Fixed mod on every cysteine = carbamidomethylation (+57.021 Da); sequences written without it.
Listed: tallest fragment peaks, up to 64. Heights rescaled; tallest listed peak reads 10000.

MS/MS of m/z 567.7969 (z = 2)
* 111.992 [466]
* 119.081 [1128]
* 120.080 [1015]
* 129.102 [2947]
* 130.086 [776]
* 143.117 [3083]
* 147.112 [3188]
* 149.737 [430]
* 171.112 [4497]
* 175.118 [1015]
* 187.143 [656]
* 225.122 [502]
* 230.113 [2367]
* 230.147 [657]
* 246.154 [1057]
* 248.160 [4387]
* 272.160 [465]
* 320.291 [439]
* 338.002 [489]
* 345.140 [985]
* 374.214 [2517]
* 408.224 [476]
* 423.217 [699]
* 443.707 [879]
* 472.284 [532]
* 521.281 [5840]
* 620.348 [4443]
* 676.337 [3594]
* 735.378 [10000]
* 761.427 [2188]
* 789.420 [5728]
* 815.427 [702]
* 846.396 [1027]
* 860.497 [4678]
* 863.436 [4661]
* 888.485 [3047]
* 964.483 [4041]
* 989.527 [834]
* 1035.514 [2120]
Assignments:
175.12	y1+
246.15	y2+
374.21	y3+
521.28	y4+
620.35	y5+
735.38	y6+
863.44	y7+
964.48	y8+
1035.51	y9+
171.11	b2+
272.16	b3+
423.22	y7-H2O++
143.12	a2+
230.11	internal-TQ
345.14	internal-TQD
120.08	immonium F
Peptide: VATQDVFQAR - near certain
Monoisotopic mass: 1133.5829 Da; Mass error: -3.2 ppm; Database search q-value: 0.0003; Observed mass: 1133.579 Da; Order not fixed by the main ion series: none

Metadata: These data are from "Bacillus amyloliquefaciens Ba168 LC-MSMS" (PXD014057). In terms of species, the sample is from Bacillus amyloliquefaciens. Shotgun proteomic profiling of the secreted proteins of the biocontrol strain Bacillus amyloliquefaciens Ba168 to identify antimicrobial proteins active against apple blue mold (Penicillium expansum). A single culture supernatant protein sample was analysed; no comparative groups. Sample conditions: strain: Ba168 (CGMCC 6462); material: culture supernatant proteins; medium: inorganic nitrogen medium (glucose, ammonium sulfate); time: 72 h; extract: ammonium sulfate precipitate, tryptic digest. Protein digestion was performed with trypsin. Data were collected on Q Exactive.